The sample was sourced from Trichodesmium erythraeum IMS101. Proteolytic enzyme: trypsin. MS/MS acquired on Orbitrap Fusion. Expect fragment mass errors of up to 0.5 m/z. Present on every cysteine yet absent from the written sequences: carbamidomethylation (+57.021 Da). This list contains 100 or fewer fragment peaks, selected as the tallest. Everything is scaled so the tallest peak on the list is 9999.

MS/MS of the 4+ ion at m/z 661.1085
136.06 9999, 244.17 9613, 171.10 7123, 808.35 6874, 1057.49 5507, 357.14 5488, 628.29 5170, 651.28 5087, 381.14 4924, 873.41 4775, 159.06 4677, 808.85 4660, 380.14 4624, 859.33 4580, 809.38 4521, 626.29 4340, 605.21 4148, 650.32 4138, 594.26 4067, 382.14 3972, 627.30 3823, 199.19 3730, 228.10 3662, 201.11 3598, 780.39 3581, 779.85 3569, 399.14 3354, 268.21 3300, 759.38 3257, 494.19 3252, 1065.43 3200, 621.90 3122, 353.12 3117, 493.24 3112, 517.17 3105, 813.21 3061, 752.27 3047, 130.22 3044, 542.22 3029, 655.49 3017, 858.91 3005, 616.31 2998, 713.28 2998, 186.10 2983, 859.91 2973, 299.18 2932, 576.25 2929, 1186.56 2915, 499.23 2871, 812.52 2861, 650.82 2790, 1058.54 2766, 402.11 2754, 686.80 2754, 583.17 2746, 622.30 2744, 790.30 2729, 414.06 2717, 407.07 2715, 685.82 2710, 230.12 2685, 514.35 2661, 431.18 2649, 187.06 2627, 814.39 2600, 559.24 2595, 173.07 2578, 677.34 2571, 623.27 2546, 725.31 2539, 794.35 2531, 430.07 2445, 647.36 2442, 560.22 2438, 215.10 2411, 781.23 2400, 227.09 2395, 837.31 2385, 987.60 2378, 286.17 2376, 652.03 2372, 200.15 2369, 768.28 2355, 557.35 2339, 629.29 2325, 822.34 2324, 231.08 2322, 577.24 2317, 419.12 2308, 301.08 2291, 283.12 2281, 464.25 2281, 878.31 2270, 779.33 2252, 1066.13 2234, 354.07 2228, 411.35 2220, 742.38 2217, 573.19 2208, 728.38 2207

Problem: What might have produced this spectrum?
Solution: VVSIIGDGALTGGMALEAINHAGHLPK
Probability correct: 0.99
Could also be: -

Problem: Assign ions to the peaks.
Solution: 171.10 [a2], 199.19 [b2], 227.09 [y2-NH3], 244.17 [y2], 286.17 [b3], 357.14 [y3], 399.14 [b4], 494.19 [y4], 573.19 [y17+++], 622.30 [y6], 728.38 [b16++], 759.38 [y7], 780.39 [y15++], 808.35 [y16++], 812.52 [b9], 859.33 [y17++], 873.41 [y8], 1057.49 [y10], 1058.54 [y10 13C], 1186.56 [y11]

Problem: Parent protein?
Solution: 1-deoxy-D-xylulose-5-phosphate synthase (dxs, Q10ZY2), residues 138 to 164.

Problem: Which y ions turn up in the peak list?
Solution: y2, y3, y4, y6, y7, y8, y10, y11, y15, y16 and y17.

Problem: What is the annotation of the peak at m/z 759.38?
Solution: m/z 759.38 is identified as y7, representing the last 7 residues (HAGHLPK), charge 1+.

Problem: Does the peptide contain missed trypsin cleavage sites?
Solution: No missed sites.